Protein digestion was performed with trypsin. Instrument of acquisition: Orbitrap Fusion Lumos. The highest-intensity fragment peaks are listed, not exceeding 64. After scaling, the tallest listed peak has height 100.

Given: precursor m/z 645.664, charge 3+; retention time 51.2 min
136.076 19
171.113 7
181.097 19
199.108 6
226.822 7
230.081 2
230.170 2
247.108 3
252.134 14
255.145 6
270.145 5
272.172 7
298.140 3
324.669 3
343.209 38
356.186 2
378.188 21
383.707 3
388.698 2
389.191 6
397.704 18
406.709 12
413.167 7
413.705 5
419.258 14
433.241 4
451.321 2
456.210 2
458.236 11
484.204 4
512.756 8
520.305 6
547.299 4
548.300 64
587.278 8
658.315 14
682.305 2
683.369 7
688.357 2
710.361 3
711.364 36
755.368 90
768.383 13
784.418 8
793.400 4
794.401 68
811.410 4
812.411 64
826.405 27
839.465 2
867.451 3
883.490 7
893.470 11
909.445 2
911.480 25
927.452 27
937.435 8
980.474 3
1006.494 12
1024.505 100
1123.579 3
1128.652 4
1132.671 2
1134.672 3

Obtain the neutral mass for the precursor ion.
The expression (m/z − 1.00728) × 3 evaluates to 1933.970 Da.

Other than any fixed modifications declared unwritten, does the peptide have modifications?
Yes. Reportable: a TMTpro tag on the N-terminus.

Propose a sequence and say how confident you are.
[+304.2071]-NEYTVPTAPAEDAPR (prob. 0.99)

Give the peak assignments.
136.08	imm. Y
171.11	PT-CO internal
181.10	PT-H2O internal
199.11	PT internal
252.13	PTA-H2O internal
255.15	y2-NH3
270.15	PTA internal
272.17	y2
298.14	PAE internal
343.21	y3
378.19	y7++
413.17	PAED internal
413.71	y8++
419.26	b1
458.24	y4
484.20	PAEDA internal
512.76	y10++
520.31	a2
548.30	b2
587.28	y5
658.32	y6
683.37	a3
711.36	b3
755.37	y7
784.42	a4
794.40	b4-H2O
812.41	b4
826.41	y8
883.49	a5
893.47	b5-H2O
909.45	y9-H2O
911.48	b5
927.45	y9
1006.49	y10-H2O
1024.51	y10
1123.58	y11

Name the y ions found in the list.
y2, y3, y4, y5, y6, y7, y8, y9, y10 and y11.